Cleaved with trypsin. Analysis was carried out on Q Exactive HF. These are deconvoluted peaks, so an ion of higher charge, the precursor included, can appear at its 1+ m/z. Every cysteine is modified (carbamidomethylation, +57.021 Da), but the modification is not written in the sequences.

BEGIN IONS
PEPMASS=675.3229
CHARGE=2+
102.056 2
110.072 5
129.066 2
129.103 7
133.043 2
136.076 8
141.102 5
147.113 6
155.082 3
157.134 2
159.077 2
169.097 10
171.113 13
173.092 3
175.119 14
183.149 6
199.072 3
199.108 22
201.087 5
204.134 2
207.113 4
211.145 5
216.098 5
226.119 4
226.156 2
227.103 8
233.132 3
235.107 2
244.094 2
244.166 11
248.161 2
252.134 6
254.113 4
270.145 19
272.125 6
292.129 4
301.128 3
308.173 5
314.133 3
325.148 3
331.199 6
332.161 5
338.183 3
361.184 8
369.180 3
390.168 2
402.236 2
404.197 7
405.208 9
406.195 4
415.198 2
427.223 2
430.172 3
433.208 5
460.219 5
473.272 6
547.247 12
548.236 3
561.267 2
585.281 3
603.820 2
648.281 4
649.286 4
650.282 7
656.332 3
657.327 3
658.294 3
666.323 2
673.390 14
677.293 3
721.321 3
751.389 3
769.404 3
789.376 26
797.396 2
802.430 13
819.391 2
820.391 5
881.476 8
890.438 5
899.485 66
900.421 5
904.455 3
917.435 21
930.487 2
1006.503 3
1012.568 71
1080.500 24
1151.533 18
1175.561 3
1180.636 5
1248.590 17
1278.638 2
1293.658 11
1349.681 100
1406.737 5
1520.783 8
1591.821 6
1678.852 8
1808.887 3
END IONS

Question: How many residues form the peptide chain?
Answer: Peptide length = 12 residues.

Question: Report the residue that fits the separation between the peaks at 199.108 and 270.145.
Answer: The gap comes to 71.037. The residue that fits is alanine (A), residue mass 71.037.

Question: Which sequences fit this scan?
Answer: TPAYQLEGEGER
Est. probability: 99%

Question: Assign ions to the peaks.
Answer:
imm E	102.06
imm Y	136.08
a2	171.11
y1	175.12
b2	199.11
internal-GEG	244.09
b3-H2O	252.13
b3	270.15
internal-PAY	332.16
y3	361.18
b4-H2O	415.20
b4	433.21
internal-PAYQ	460.22
y5	547.25
b5	561.27
b6-NH3	657.33
parent-H2O++	666.32
y7	789.38
y8	917.44
y9	1080.50
y10	1151.53
y11	1248.59